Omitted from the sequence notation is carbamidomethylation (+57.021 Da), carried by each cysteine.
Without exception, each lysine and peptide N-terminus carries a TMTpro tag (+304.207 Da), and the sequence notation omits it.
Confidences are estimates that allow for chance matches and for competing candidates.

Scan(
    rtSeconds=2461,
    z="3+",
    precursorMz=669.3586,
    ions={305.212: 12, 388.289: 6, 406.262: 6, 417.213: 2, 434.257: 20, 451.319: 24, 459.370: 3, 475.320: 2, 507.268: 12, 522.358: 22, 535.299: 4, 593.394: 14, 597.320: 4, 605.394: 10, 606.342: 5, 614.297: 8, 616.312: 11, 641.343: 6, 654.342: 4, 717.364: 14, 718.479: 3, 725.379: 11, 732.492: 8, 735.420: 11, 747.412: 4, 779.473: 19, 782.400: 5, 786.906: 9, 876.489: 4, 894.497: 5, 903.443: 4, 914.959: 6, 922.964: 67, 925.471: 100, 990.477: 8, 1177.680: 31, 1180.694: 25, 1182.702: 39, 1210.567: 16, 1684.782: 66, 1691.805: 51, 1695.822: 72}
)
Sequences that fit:
1. EYGAGSSRDWAAK, near certain, 99%
Monoisotopic mass: 2005.0514 Da; Backbone bonds with an ion: 10 of 12; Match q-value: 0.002; From protein: Cytoplasmic aconitate hydratase (ACO1, P21399); Position in protein: 773-785; Species: Homo sapiens
Labelled peaks: tag ion (305.212) | a(1) (406.262) | b(1) (434.257) | y(1) (451.319) | y(2) (522.358) | y(3) (593.394) | b(2) (597.320) | b(9)++ (614.297) | y(9)++ (641.343) | b(3) (654.342) | b(4) (725.379) | y(4) (779.473) | b(5) (782.400) | y(12)++ (786.906) | y(5)-H2O (876.489) | y(5) (894.497) | b(9)-NH3 (1210.567)

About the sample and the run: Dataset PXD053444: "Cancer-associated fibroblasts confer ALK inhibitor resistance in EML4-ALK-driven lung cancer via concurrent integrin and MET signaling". The origin of the sample is Homo sapiens. Recorded for this sample: run type: fraction series; extract: whole proteome (no phospho-enrichment); tmt channels: vehicle (DMSO) or ALK inhibitor (AL1), monoculture or coculture with fibroblasts, 4 replicates each; fraction: 14. Proteolysis: trypsin. The instrument used was Q Exactive.